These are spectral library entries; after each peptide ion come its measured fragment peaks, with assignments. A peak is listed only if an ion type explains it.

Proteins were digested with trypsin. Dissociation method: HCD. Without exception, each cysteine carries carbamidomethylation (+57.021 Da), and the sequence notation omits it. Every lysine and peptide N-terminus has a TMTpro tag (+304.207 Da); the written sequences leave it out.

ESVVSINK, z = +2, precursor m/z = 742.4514
-----
305.215(87) tag ion
406.263(17) a1
434.258(71) b1
451.320(100) y1
521.290(53) b2
565.364(73) y2
592.364(26) a3
620.358(79) b3
678.448(25) y3
719.426(79) b4
765.480(69) y4
788.448(25) b5-18
806.458(51) b5
864.548(36) y5
901.533(30) b6-18
919.545(19) b6
1033.591(36) b7
1050.650(23) y7
-----
Reliability: 0.99

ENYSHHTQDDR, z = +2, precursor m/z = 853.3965
-----
110.072(26) immonium H
112.087(10) immonium R-17
158.092(11) y1-17
175.119(100) y1
290.146(77) y2
434.258(26) b1
548.302(15) b2
634.281(15) y5
683.369(10) a3
711.366(12) b3
771.336(23) y6
798.395(11) b4
908.392(11) y7
935.455(15) b5
995.432(13) y8
-----
Reliability: 0.99

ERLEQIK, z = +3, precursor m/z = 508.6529
-----
102.055(23) immonium E
295.683(16) b2^2+
305.214(23) tag ion
416.746(22) b4^2+
434.258(23) b1
451.320(100) y1
480.776(24) b5^2+
564.405(38) y2
573.332(56) b2-17
692.462(19) y3
815.459(30) b4-17
943.517(21) b5-17
960.545(16) b5
-----
Reliability: 0.99

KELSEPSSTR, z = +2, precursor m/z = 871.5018
-----
175.119(21) y1
276.167(4) y2
305.214(7) tag ion
529.273(4) y5-18
530.257(8) y5-17
547.284(100) y5
598.363(9) b5^2+
676.326(6) y6
737.516(13) b1
763.358(9) y7
862.496(15) prec-18^2+
862.989(23) prec-17^2+
866.559(10) b2
876.442(20) y8
979.643(6) b3
1005.485(11) y9
1066.676(6) b4
1167.725(5) a5
1195.718(22) b5
-----
Reliability: 0.99

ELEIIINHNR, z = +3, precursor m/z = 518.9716
-----
102.055(16) immonium E
110.072(19) immonium H
112.087(3) immonium R-17
175.119(19) y1
213.614(4) y3^2+
252.109(12) internal NH
270.636(3) y4^2+
272.136(5) y2-17
289.162(7) y2
305.215(6) tag ion
327.177(3) y5^2+
365.193(3) internal INH
406.262(6) a1
409.195(6) y3-17
426.221(15) y3
434.257(40) b1
523.237(12) y4-17
540.264(40) y4
547.341(34) b2
636.322(9) y5-17
648.389(12) a3
653.348(50) y5
676.384(100) b3
749.405(5) y6-17
761.472(7) a4
766.432(27) y6
789.468(34) b4
879.517(8) y7
902.552(6) b5
1008.560(3) y8
-----
Reliability: 0.99

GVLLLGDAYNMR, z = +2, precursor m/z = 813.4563
-----
136.076(20) immonium Y
158.093(7) y1-17
175.119(35) y1
305.214(17) tag ion
362.236(31) b1
433.310(9) a2
461.304(22) b2
574.388(25) b3
654.303(100) y5
687.473(27) b4
800.557(9) b5
826.352(11) y7
939.435(12) y8
972.607(15) b7
1052.518(11) y9
1165.605(12) y10
1264.678(17) y11
-----
Reliability: 0.99